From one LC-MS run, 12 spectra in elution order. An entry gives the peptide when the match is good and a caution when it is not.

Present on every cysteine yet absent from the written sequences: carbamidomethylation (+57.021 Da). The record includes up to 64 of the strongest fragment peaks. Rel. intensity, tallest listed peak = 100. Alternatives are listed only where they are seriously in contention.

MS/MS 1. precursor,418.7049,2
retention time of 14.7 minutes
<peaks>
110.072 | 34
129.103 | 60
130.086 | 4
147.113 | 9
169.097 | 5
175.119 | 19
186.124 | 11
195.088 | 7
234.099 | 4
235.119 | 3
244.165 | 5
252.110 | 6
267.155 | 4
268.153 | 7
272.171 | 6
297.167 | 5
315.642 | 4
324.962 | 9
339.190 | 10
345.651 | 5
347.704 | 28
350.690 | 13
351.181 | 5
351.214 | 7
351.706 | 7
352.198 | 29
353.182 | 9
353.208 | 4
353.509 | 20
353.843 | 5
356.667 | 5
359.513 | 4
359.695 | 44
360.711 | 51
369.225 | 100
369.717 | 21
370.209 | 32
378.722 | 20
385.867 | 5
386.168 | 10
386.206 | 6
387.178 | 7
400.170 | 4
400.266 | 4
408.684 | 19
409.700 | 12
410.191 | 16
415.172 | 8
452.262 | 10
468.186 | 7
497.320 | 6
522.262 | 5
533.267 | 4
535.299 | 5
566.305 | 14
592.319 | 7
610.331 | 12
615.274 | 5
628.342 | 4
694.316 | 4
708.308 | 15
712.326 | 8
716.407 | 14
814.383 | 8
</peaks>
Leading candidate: KGTT[Phospho]PPR
Match confidence: 0.95
Calculated mass: 835.3953 Da
Intensity explained: 36%
Protein match: Junctophilin-1 (JPH1, Q9HDC5)
Organism: Homo sapiens
Annotated peaks:
b2-NH3 169.097
y1 175.119
b2 186.124
y2 272.171
y6-H2O^2+ 345.651
y3-H2O 351.214
y3-NH3 352.198
y3 369.225
parent-H3PO4^2+ 369.717
b4-H3PO4 370.209
parent-H2O^2+ 409.700
parent-NH3^2+ 410.191
y4-H3PO4 452.262
b4 468.186
y6-H3PO4 610.331
y6 708.308

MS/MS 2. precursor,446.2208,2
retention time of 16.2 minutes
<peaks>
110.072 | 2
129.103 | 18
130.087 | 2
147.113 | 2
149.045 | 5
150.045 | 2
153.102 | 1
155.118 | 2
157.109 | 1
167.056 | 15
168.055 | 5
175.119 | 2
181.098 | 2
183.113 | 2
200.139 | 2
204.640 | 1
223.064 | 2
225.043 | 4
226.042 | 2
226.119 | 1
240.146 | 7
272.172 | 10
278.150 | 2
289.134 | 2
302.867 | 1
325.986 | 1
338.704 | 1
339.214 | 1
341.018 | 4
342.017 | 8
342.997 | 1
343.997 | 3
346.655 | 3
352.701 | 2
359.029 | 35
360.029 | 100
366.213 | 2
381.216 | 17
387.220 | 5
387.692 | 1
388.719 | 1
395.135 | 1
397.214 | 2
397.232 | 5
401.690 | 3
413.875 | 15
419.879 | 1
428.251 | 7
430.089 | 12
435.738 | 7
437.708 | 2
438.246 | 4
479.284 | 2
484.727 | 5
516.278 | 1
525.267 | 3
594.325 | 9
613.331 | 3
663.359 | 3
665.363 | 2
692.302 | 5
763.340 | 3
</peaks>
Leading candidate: KAPS[Phospho]PPSK
Match confidence: 0.90
Calculated mass: 890.4263 Da
Intensity explained: 17%
Protein match: Cordon-bleu protein-like 1 (COBLL1, Q53SF7)
Organism: Homo sapiens
Annotated peaks:
y1-H2O 129.103
y1-NH3 130.087
y1 147.113
b2-NH3 183.113
b2 200.139
y6^2+ 346.655
b4-H3PO4 366.213
parent-H3PO4^2+ 397.232
y4 428.251
parent-NH3^2+ 437.708
y6-H3PO4 594.325
y7-H3PO4 665.363
y6 692.302
y7 763.340

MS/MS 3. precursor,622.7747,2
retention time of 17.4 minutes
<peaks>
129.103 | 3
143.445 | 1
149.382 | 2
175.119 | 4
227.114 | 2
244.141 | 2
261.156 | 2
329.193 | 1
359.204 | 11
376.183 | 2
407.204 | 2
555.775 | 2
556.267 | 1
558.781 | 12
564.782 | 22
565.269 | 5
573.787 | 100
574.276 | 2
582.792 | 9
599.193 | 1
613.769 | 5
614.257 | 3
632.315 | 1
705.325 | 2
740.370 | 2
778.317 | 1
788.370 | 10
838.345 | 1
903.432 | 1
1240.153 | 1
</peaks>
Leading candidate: SRYPQSS[Phospho]PSR
Match confidence: 0.85
Other candidates: SRYPQS[Phospho]SPSR - 0.15
Calculated mass: 1243.5347 Da
Intensity explained: 67%
Protein match: UPF0606 protein KIAA1549L (KIAA1549L, Q6ZVL6)
Organism: Homo sapiens
Annotated peaks for the first candidate:
y1 175.119
b2-NH3 227.114
b2 244.141
y3 359.204
b3 407.204
parent-H3PO4^2+ 573.787
parent-H2O^2+ 613.769
parent-NH3^2+ 614.257
b5 632.315
y7-H3PO4 740.370
b7-H3PO4 788.370
y7 838.345
y8-H3PO4 903.432

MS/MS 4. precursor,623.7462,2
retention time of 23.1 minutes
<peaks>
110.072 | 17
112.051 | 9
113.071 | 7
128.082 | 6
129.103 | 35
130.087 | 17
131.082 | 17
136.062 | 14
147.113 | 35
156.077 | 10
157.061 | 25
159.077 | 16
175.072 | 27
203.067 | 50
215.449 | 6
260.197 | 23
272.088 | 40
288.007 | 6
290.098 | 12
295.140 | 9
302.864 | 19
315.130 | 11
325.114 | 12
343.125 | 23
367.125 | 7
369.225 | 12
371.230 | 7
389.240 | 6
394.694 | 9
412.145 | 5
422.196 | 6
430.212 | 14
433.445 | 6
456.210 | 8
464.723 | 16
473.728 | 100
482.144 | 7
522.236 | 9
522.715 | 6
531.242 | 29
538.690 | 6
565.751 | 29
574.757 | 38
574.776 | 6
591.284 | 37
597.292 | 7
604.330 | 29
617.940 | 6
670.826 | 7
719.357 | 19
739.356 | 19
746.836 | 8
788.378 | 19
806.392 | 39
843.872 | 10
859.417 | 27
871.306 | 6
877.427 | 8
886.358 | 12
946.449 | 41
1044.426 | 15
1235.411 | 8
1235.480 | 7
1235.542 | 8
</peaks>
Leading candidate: SDSAS[Phospho]DSQEIK
Match confidence: 0.95
Calculated mass: 1245.4762 Da
Intensity explained: 60%
Protein match: Glycylpeptide N-tetradecanoyltransferase 2 (NMT2, O60551)
Organism: Homo sapiens
Annotated peaks:
y1-H2O 129.103
y1-NH3 130.087
int(SA-CO) 131.082
y1 147.113
int(SA) 159.077
a2 175.072
b2 203.067
y2 260.197
b3-H2O 272.088
b3 290.098
b4-H2O 343.125
y3-H2O 371.230
y3 389.240
y7-H3PO4^2+ 394.694
y8-H3PO4^2+ 430.212
y9-H3PO4^2+ 473.728
y9^2+ 522.715
y10-H3PO4^2+ 531.242
parent-H3PO4^2+ 574.757
y5 604.330
y6 719.357
y7-H3PO4 788.378
y8-H3PO4 859.417
y7 886.358
y9-H3PO4 946.449
y9 1044.426

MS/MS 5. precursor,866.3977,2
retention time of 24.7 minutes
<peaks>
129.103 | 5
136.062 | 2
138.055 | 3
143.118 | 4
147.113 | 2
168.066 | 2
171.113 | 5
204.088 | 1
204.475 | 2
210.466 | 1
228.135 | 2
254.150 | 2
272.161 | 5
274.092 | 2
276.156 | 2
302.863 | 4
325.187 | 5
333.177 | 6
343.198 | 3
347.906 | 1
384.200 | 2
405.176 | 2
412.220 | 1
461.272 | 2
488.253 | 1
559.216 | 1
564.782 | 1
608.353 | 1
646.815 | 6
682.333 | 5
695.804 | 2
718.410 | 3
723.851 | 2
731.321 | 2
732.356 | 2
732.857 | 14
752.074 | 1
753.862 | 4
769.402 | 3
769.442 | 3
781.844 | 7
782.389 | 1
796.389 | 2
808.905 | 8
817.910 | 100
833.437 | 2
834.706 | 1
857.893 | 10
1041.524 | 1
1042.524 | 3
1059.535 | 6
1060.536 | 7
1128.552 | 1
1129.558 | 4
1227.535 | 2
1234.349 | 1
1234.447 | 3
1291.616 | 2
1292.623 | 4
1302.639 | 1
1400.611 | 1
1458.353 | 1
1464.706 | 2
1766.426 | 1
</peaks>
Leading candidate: AVTAYS[Phospho]PEDEKKGEK
Match confidence: 0.99
Calculated mass: 1730.7764 Da
Intensity explained: 24%
Protein match: Uncharacterized protein KIAA0513 (KIAA0513, O60268)
Organism: Homo sapiens
Annotated peaks:
y1-H2O 129.103
a2 143.118
y1 147.113
b2 171.113
b3-H2O 254.150
b3 272.161
y2 276.156
b4-H2O 325.187
y3 333.177
b4 343.198
y4 461.272
b5-H2O 488.253
y10-H3PO4^2+ 564.782
y6 718.410
y13-H3PO4^2+ 732.356
y7 833.437
y9-H2O 1041.524
y9 1059.535
y9 13C 1060.536
y10-H3PO4 1128.552
y11-H3PO4 1291.616

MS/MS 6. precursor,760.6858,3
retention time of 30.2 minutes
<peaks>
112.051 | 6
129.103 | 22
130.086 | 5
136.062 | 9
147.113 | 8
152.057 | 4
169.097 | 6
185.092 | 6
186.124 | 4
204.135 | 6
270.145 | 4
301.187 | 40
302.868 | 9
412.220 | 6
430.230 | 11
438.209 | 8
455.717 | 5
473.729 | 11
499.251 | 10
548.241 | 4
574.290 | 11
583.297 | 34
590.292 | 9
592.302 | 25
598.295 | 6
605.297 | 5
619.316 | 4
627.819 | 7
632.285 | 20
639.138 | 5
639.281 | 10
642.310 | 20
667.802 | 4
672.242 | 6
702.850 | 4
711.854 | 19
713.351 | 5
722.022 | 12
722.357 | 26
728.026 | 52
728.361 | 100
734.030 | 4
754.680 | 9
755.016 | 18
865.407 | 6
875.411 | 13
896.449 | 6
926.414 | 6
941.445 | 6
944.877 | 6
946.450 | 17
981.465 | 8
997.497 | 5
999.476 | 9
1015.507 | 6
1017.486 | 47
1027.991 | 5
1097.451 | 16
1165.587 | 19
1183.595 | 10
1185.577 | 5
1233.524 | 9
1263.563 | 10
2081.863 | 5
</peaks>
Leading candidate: KGEGTTTAEAAPATGS[Phospho]KPDEPGK
Match confidence: 0.85
Other candidates: KGEGTTTAEAAPAT[Phospho]GSKPDEPGK - 0.10
Calculated mass: 2279.0319 Da
Intensity explained: 68%
Protein match: Neuromodulin (GAP43, P17677)
Organism: Homo sapiens
Annotated peaks for the first candidate:
y1-H2O 129.103
y1-NH3 130.086
y1 147.113
b2-NH3 169.097
b2 186.124
y2 204.135
int(PAT) 270.145
y3 301.187
y4-H2O 412.220
y4 430.230
b9^2+ 438.209
b10^2+ 473.729
y10-H3PO4^2+ 499.251
y10^2+ 548.241
b6 574.290
y12-H3PO4^2+ 583.297
y12^2+ 632.285
y6 642.310
y13^2+ 667.802
parent-H3PO4^3+ 728.026
b8-H2O 728.361
parent-H2O^3+ 754.680
parent-NH3^3+ 755.016
b9 875.411
y9-H3PO4 896.449
b20-H3PO4^2+ 941.445
b10 946.450
y10-H3PO4 997.497
b11-H2O 999.476
b11 1017.486
y12-H3PO4 1165.587
b13 1185.577
y12 1263.563

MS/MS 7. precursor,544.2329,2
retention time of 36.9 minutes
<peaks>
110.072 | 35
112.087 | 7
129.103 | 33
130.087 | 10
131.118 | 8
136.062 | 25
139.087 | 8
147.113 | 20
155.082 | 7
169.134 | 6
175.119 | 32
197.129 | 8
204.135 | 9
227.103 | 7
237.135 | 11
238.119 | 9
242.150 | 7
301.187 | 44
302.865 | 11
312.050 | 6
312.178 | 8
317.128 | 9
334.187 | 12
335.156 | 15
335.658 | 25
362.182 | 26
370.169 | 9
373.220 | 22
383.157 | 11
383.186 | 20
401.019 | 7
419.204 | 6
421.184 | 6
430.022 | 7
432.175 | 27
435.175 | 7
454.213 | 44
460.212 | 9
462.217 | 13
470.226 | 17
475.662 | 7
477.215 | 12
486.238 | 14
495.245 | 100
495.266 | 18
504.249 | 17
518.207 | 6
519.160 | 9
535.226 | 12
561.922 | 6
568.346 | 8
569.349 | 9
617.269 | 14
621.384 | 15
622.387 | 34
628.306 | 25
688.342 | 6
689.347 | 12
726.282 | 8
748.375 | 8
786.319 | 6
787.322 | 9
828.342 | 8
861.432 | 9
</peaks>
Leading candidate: [Gln->pyro-Glu]-QLHGES[Phospho]PTR
Match confidence: 0.99
Calculated mass: 1086.4495 Da
Intensity explained: 36%
Protein match: Regulating synaptic membrane exocytosis protein 2 (RIMS2, Q9UQ26)
Organism: Homo sapiens
Annotated peaks:
Imm-H 110.072
Imm-R-NH3 112.087
y1 175.119
a2 197.129
a3 334.187
b3 362.182
y3 373.220
y7-H3PO4^2+ 383.186
b4 419.204
y7^2+ 432.175
parent-H3PO4^2+ 495.245
parent-H2O^2+ 535.226
b6-H3PO4 617.269
y6-H3PO4 628.306
y6 726.282

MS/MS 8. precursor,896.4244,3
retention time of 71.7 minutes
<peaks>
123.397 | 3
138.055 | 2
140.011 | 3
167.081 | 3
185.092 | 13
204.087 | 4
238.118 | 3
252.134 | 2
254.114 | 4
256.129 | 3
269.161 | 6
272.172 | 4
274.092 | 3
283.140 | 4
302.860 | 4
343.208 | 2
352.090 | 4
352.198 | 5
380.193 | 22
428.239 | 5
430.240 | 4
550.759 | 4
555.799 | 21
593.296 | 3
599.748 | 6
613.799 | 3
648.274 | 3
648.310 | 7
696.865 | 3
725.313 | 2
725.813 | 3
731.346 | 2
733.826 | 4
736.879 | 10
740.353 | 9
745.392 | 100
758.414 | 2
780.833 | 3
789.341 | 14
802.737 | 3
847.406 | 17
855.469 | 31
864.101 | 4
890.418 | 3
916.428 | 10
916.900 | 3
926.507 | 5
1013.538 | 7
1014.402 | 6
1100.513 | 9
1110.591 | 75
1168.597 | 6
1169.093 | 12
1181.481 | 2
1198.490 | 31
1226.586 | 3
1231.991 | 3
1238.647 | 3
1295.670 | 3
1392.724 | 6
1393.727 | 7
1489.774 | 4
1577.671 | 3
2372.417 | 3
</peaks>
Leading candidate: SPS[Phospho]PPTQHTGQPPGQPSAPSQLSAPR
Match confidence: 0.80
Other candidates: S[Phospho]PSPPTQHTGQPPGQPSAPSQLSAPR - 0.20
Protein match: Rho GTPase-activating protein 17 (ARHGAP17, Q68EM7)
Organism: Homo sapiens
Annotated peaks for the first candidate:
b2-H2O 167.081
b2 185.092
int(PSA-H2O) 238.118
int(PPG) 252.134
b3-H3PO4 254.114
int(PSA) 256.129
y2 272.172
int(GQP) 283.140
y3 343.208
b3 352.090
int(GQPP) 380.193
y8^2+ 428.239
y4 430.240
b11-H3PO4^2+ 550.759
y11^2+ 555.799
b11^2+ 599.748
b12^2+ 648.274
y14^2+ 696.865
b14^2+ 725.313
b14^2+ 13C 725.813
y15-NH3^2+ 736.879
b15-H3PO4^2+ 740.353
y15^2+ 745.392
y7 758.414
b15-NH3^2+ 780.833
b15^2+ 789.341
y8 855.469
parent-H2O^3+ 890.418
b18^2+ 916.900
y9 926.507
y10 1013.538
b11-H3PO4 1100.513
y11 1110.591
y23^2+ 1168.597
y23^2+ 13C 1169.093
b11 1198.490
y12 1238.647
y13 1295.670
y14 1392.724
y14 13C 1393.727
y15 1489.774
b15 1577.671

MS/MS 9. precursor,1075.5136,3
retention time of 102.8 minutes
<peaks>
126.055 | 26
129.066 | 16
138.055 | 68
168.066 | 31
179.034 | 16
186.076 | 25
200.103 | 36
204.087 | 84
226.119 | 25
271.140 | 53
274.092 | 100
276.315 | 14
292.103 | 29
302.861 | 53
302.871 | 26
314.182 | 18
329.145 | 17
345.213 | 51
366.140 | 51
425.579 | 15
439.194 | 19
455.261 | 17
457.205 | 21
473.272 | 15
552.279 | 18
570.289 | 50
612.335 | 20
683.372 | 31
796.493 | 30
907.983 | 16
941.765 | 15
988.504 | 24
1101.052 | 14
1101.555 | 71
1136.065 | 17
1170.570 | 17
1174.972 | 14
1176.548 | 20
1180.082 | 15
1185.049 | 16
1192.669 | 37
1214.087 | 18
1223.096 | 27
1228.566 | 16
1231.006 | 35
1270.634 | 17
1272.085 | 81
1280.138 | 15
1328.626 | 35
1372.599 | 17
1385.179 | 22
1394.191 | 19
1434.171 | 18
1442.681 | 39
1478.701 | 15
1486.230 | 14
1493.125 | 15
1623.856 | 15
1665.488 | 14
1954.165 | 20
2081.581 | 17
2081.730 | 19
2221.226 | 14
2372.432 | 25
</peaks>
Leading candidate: GAAAADLLSSS[Phospho]PESQHGGTQSPGGGQPLLQPTK
Match confidence: 0.45
Other candidates: GAAAADLLSS[Phospho]SPESQHGGTQSPGGGQPLLQPTK - 0.15; GAAAADLLSSSPESQHGGTQS[Phospho]PGGGQPLLQPTK - 0.15; GAAAADLLS[Phospho]SSPESQHGGTQSPGGGQPLLQPTK - 0.10
Protein match: Tyrosine-protein phosphatase non-receptor type 23 (PTPN23, Q9H3S7)
Organism: Homo sapiens
Annotated peaks for the first candidate:
b2 129.066
b3 200.103
b4 271.140
int(AAAD) 329.145
y3 345.213
b6-H2O 439.194
y4-H2O 455.261
b6 457.205
y4 473.272
b7-H2O 552.279
b7 570.289
b8 683.372
y7 796.493
y22^2+ 1101.052
y12 1192.669

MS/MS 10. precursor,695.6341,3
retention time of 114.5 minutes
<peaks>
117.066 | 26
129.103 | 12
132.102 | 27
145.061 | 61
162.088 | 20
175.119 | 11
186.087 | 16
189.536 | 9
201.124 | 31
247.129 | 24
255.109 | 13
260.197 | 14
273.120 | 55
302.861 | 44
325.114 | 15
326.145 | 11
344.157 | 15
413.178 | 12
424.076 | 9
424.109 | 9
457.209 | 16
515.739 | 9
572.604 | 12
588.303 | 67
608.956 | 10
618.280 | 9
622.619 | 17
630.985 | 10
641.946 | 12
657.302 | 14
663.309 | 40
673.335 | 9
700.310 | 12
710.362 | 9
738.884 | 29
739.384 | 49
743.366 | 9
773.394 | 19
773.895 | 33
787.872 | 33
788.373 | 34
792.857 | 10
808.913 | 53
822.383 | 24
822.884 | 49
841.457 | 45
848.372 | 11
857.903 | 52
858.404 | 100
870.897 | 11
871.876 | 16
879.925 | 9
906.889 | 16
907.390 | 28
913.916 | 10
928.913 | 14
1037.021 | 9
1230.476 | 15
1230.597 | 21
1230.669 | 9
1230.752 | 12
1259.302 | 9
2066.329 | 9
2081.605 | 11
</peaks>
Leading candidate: SGQAS[Phospho]PSRPES[Phospho]PRPPFDL
Match confidence: 0.85
Other candidates: SGQAS[Phospho]PS[Phospho]RPESPRPPFDL - 0.05
Calculated mass: 2083.8766 Da
Intensity explained: 54%
Protein match: Dynamin-1 (DNM1, Q05193)
Organism: Homo sapiens
Annotated peaks for the first candidate:
a2 117.066
y1 132.102
b2 145.061
y2 247.129
b3-H2O 255.109
b3 273.120
b4-H2O 326.145
b4 344.157
b5-H3PO4 413.178
int(PPFD) 457.209
y5 588.303
b13-H3PO4^2+ 700.310
int(PRPPFD) 710.362
y13-H3PO4^2+ 738.884
y13-H3PO4^2+ 13C 739.384
y13^2+ 787.872
y13^2+ 13C 788.373
y14-H3PO4^2+ 822.383
y7 841.457
y15-H3PO4^2+ 857.903
y15-H3PO4^2+ 13C 858.404
b16-H3PO4^2+ 870.897
y15^2+ 906.889
y15^2+ 13C 907.390

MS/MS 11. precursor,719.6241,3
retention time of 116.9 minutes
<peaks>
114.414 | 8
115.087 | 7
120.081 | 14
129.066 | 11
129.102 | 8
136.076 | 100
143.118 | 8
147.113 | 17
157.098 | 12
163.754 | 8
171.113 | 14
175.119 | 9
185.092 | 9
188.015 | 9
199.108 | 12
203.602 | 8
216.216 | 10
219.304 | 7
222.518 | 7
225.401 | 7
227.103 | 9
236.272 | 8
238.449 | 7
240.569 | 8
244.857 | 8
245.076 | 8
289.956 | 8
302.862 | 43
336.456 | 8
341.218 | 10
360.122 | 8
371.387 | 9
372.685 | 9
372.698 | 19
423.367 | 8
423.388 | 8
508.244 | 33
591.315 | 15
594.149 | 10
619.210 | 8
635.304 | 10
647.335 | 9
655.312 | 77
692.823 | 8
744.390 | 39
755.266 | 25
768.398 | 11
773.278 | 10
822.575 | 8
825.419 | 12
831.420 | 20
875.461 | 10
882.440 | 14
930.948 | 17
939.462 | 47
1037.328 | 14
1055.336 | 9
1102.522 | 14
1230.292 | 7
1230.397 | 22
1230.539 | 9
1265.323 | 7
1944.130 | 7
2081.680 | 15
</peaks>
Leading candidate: GASS[Phospho]PDM[Oxidation]EPSYGGGLFDM[Oxidation]VK
Match confidence: 0.80
Other candidates: GAS[Phospho]SPDM[Oxidation]EPSYGGGLFDM[Oxidation]VK - 0.15
Protein match: Auxilin (DNAJC6, O75061)
Organism: Homo sapiens
Annotated peaks for the first candidate:
Imm-F 120.081
b2 129.066
y1-H2O 129.102
Imm-Y 136.076
int(GL-CO) 143.118
y1 147.113
int(PS-CO) 157.098
int(GL) 171.113
int(PS) 185.092
int(EP-CO) 199.108
int(EP) 227.103
int(PDM[Oxidation]) 360.122
y4 508.244
y5-CH4SO 591.315
y5 655.312
y6 768.398
b8-H3PO4 773.278
y7 825.419
y9-CH4SO 875.461
y8 882.440
y9 939.462
b10-H2O 1037.328
b10 1055.336
y10 1102.522

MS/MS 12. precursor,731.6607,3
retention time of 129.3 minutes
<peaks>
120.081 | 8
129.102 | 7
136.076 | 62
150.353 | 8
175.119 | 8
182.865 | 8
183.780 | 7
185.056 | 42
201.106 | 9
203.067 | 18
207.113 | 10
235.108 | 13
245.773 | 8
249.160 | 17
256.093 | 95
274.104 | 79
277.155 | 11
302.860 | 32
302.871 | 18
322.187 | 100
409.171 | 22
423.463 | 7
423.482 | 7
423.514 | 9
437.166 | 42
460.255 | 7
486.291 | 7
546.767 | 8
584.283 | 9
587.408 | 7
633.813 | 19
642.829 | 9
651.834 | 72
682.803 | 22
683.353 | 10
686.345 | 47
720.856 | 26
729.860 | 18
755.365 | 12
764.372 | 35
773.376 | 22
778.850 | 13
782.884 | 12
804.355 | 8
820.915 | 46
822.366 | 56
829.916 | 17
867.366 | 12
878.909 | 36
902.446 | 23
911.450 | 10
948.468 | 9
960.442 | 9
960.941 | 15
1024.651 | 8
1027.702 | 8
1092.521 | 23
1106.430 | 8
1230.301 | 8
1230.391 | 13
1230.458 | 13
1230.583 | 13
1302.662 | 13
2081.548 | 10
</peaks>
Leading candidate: DSAYISSS[Phospho]PLGSHQVFDFR
Match confidence: 0.98
Calculated mass: 2191.9576 Da
Intensity explained: 68%
Protein match: Protein TANC2 (TANC2, Q9HCD6)
Organism: Homo sapiens
Annotated peaks:
Imm-F 120.081
Imm-Y 136.076
y1 175.119
b2-H2O 185.056
b2 203.067
int(AY-CO) 207.113
int(AY) 235.108
int(YI-CO) 249.160
b3-H2O 256.093
b3 274.104
int(YI) 277.155
y2 322.187
a4 409.171
b4 437.166
y9^2+ 546.767
y4 584.283
y11-H2O^2+ 642.829
y11^2+ 651.834
y5 683.353
y12-H3PO4^2+ 686.345
y13-H3PO4^2+ 729.860
y14-H3PO4^2+ 773.376
y13^2+ 778.850
y14^2+ 822.366
y15-H3PO4^2+ 829.916
y15^2+ 878.909
y16-H3PO4^2+ 911.450
y7 948.468
y16^2+ 960.442
b18-H3PO4^2+ 960.941
y9 1092.521
y11 1302.662

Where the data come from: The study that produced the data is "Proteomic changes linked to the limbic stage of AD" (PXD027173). The biological source of the sample is Homo sapiens. Postmortem brain regions affected in the limbic stage of Alzheimer's disease (Braak III-IV) were compared with control brains by global proteomics, acetylation stoichiometry and phosphoproteomics. The regions are total hippocampus, CA1, entorhinal cortex and perirhinal cortex. Only 7 runs are deposited here, all from Alzheimer's disease tissue, mostly phosphoproteome runs. Experimental condition: material: brain tissue, entorhinal cortex; clinical group: Alzheimer's disease (Braak stage III-IV); extract: Fe(III)-IMAC phosphopeptide enrichment. The digestion used trypsin. How were the spectra acquired? On Q Exactive HF, using HCD.